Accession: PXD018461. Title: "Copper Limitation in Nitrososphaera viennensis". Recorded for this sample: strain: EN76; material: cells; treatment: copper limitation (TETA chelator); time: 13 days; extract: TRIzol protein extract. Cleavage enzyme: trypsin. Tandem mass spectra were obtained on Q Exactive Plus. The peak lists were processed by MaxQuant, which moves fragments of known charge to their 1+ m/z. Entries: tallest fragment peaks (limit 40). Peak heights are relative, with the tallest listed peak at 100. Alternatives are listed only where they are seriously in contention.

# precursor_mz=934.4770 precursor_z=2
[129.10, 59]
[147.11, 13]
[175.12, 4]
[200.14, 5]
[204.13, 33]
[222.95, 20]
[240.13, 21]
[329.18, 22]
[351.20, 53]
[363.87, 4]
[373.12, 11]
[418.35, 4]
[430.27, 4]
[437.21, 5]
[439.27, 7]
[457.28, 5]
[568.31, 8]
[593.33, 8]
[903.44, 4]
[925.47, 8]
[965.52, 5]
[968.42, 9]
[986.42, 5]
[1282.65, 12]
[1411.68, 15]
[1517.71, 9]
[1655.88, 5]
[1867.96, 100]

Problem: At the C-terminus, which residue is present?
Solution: K (lysine).

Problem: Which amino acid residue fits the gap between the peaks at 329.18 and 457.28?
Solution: Difference 128.10, in line with lysine (K) (residue mass 128.09).

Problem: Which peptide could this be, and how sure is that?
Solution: EKAKETTDMLQEIFGK (confidence 99%)

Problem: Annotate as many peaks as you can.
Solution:
129.10  y1-H2O
147.11  y1
200.14  KA internal
204.13  y2
240.13  b2-H2O
329.18  b3
351.20  y3
439.27  b4-H2O
457.28  b4
568.31  b5-H2O
593.33  y5
903.44  b8
925.47  parent-H2O^2
965.52  y8
1282.65  y11
1411.68  y12

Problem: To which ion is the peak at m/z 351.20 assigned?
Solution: m/z 351.20 is labelled y3, which refers to the last 3 residues (FGK), charge 1+.